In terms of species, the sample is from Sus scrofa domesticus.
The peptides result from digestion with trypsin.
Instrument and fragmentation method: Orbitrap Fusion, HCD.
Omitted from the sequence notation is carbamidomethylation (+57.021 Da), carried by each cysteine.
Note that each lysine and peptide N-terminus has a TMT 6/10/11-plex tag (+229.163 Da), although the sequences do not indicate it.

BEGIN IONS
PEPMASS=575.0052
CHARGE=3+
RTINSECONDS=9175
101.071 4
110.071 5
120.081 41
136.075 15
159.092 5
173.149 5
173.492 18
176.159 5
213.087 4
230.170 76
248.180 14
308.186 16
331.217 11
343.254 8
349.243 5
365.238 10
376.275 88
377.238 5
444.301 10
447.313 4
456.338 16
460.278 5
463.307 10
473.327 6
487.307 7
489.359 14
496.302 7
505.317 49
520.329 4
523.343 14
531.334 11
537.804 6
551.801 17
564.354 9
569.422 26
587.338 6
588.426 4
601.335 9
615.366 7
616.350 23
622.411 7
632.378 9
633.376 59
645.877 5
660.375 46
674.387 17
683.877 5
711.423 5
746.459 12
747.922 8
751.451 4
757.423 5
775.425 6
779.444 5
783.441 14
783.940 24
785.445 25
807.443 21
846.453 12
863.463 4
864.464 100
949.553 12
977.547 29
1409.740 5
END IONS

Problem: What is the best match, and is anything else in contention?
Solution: TLSEFGLIQEK (0.99)

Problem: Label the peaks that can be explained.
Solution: {"376.275": "y1 +K", "505.317": "y2 +E", "633.376": "y3 +Q", "746.459": "y4 +I", "331.217": "b1 +T", "444.301": "b2 +L", "531.334": "b3 +S", "660.375": "b4 +E", "807.443": "b5 +F", "864.464": "b6 +G", "977.547": "b7 +L", "487.307": "y2-H2O", "615.366": "y3-H2O", "616.350": "y3-NH3", "308.186": "y3-H2O 2+", "846.453": "b6-H2O", "632.378": "a4", "779.444": "a5", "949.553": "a7", "101.071": "imm(Q)", "120.081": "imm(F)", "230.170": "cleaved tag"}

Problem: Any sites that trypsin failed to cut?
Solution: Zero.

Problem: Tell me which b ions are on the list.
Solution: b1, b2, b3, b4, b5, b6 and b7.

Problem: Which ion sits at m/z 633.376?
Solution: m/z 633.376 is identified as y3, representing the last 3 residues (QEK), charge 1+.